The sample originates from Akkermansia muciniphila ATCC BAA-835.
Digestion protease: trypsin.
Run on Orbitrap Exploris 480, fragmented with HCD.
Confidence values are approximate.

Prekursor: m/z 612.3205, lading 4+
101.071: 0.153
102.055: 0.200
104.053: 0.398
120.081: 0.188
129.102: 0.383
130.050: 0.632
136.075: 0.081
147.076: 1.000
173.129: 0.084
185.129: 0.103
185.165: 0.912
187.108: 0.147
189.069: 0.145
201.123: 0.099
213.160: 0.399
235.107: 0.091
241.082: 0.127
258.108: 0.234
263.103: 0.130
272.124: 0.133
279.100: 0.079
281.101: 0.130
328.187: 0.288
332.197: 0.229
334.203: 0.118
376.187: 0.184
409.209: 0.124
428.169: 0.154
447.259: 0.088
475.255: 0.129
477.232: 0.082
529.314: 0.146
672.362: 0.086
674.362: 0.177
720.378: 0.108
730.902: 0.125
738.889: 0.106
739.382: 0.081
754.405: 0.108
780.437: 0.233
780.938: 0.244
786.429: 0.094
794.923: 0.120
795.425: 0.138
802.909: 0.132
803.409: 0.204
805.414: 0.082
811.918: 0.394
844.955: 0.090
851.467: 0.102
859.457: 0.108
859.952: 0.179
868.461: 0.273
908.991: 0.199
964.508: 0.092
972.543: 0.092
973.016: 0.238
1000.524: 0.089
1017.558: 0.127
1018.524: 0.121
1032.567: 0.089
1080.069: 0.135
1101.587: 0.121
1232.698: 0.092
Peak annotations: 529.314 = y4 | 794.923 = y12^2+ | 851.467 = y13^2+ | 908.991 = y14^2+ | 973.016 = y15^2+ | 1080.069 = y17^2+ | 720.378 = y17^3+ | 189.069 = b2 | 129.102 = y1-H2O | 786.429 = y12-NH3^2+ | 964.508 = y15-NH3^2+ | 101.071 = immonium Q | 102.055 = immonium E | 104.053 = immonium M | 136.075 = immonium Y | 795.425 = y12^2+ 13C
First choice: MGVDVQDINRQLYQEKPWVK [very likely, 90%]
Modified residues: none
Elemental formula: C109H172N30O32S
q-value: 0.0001
Source protein: Phosphoesterase RecJ domain protein (Amuc_0750, B2UQ51)
Neutral mass: 2445.253 Da